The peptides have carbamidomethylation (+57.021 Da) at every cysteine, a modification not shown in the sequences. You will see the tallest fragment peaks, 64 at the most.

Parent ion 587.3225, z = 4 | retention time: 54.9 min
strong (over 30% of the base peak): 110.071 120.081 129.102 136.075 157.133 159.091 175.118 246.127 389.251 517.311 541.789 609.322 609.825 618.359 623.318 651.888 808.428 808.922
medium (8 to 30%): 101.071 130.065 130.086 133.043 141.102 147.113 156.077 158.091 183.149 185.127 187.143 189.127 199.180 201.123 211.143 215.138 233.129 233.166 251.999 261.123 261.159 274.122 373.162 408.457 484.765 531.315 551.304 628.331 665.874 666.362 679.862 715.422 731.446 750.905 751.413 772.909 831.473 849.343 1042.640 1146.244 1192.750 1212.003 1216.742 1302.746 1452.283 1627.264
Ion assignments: 175.118 y(1) +R | 389.251 y(3) +TL | 517.311 y(4) +Q | 618.359 y(5) +T | 731.446 y(6) +L | 831.473 b(7) | 484.765 b(8)++ +H | 541.789 b(9)++ +N | 623.318 b(10)++ +Y | 679.862 b(11)++ +I | 772.909 b(12)++ +W | 808.428 b(13)++ +A | 158.091 y(1)-NH3 | 215.138 a(2) | 157.133 internal AL-CO | 185.127 internal AL | 101.071 immonium Q | 110.071 immonium H | 120.081 immonium F | 136.075 immonium Y | 159.091 immonium W
Match: IETLRFAHNYIWALTQTLR
Confidence: 98%
PTMs: none | Theoretical neutral mass: 2345.2644 Da | Intensity explained: 47% | Backbone bonds with an ion: 11 of 18 | Neutral mass: 2345.261 Da | Residues whose order the peaks leave open: I1-A7, T17-L18

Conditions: Sample conditions: run type: standard. For these spectra the fragmentation method was HCD. Sample: chemically synthesised peptides.